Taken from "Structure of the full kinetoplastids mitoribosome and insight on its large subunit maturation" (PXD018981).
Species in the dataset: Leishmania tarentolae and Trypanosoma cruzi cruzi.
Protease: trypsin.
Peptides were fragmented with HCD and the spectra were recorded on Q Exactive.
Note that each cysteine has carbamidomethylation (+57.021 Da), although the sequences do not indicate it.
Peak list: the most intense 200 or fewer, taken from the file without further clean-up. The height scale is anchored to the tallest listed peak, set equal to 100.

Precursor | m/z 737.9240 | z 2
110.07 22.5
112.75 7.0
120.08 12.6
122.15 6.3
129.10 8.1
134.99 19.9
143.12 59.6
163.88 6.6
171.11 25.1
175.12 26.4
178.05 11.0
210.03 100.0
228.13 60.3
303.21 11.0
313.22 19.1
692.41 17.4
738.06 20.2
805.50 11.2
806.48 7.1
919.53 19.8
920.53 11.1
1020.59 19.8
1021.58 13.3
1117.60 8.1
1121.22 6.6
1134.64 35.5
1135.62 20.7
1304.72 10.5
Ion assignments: 228.13: b3, 143.12: a2, 1134.64: y9, 175.12: y1, 171.11: b2, 919.53: y7, 1020.59: y8, 692.41: y5, 1021.58: y8+i, 120.08: imm. F, 805.50: y6, 920.53: y7+i, 303.21: y2, 1304.72: y11, 1117.60: y9-NH3
Shortlist:
1. VAGINTNIEFLKR	very high
Formula: C66H111N19O19; Monoisotopic mass: 1473.8304 Da; Error: +2.1 ppm; Matched intensity: 57%; Bonds covered: 9 of 12; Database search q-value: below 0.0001; Protein match: Methylcrotonoyl-coa carboxylase biotinylated subunitprotein-like protein (LtaPh_3136200, A0A640KPA4); Residues: 479-491; Organism: Leishmania tarentolae; Neutral mass: 1473.833 Da